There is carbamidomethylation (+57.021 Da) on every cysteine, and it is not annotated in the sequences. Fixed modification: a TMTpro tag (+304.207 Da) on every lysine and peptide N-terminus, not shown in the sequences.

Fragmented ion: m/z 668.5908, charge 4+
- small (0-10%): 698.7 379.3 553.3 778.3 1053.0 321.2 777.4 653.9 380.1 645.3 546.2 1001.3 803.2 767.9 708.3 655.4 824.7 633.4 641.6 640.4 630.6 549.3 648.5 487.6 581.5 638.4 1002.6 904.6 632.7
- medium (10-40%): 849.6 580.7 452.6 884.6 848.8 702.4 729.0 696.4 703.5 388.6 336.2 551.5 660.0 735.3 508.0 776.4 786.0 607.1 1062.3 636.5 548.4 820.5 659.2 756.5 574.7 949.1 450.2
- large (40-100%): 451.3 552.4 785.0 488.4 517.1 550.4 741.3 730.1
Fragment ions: y(1) 451.3, y(2) 550.4, y(10)^2 756.5, y(11)^2 785.0, y(12)^2 820.5, y(13)^2 848.8, y(14)^2 884.6, b(5) 776.4, b(6) 904.6, b(9)^2 552.4, b(10)^2 580.7, b(11)^2 638.4, b(14)^2 824.7, b(4)-H2O 645.3, a(3) 548.4, y(2) M+1 551.5
Best candidate: AEASIQAGAGDGEWEESEVK
Chance of being right: 90%
Elemental formula: C102[13C]14H181N25[15N]4O42; Calculated mass: 2670.3270 Da; Explained intensity: 40%; Bonds covered: 10 of 19; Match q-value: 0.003; Source protein: Neuroblast differentiation-associated protein AHNAK (AHNAK, Q09666); Organism: Homo sapiens; Measured neutral mass: 2670.334 Da; Order not shown by the fragments: A1-I5, G12-W14, E15-E18

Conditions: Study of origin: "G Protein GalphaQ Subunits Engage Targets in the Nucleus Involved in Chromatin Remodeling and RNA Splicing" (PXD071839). Origin (species): Homo sapiens. Recorded for this sample: strain: HEK293A; material: cells; extract: streptavidin pulldown of biotinylated proteins; multiplexed conditions: Galphaq(Q209L)-TurboID, Galphaq(wild type)-TurboID, TurboID-CaaX control. Digested with trypsin. Which instrument and fragmentation? Orbitrap Fusion and CID. Fragment masses are of low resolution, good to about 0.5 m/z.